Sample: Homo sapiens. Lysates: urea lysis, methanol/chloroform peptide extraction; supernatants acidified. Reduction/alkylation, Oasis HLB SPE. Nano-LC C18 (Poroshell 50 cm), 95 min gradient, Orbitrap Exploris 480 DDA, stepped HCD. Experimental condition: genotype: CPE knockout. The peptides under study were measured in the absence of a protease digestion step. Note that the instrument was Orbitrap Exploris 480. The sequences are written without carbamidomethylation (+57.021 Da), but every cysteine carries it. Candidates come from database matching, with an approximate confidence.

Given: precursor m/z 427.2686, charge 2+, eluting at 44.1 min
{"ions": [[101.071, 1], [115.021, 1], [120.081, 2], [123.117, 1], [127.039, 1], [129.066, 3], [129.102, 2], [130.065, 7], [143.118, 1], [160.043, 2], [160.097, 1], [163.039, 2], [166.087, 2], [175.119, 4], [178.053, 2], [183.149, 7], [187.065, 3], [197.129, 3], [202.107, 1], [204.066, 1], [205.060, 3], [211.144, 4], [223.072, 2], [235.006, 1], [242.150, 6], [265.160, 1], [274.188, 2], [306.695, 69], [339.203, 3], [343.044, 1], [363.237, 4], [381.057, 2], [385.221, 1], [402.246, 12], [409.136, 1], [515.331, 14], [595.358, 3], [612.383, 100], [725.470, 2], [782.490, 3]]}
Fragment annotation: y1 +R (175.119); y2 +V (274.188); y3 +Q (402.246); y4 +L (515.331); y5 +P (612.383); y5++ (306.695); y6 +L (725.470); y6++ (363.237); y7 +G (782.490); b2 +AG (129.066); b3 +L (242.150); b4 +P (339.203); y3-NH3 (385.221); y5-NH3 (595.358); a2 (101.071); LP-CO internal (183.149); LP internal (211.144)
Match: AGLPLQVR - 99%
PTMs: none
Molecular formula: C38H68N12O10
Calculated monoisotopic mass: 852.5181 Da
Precursor mass error: +5.3 ppm
Share of listed intensity explained: 85%
Backbone bonds with an ion: 7 of 7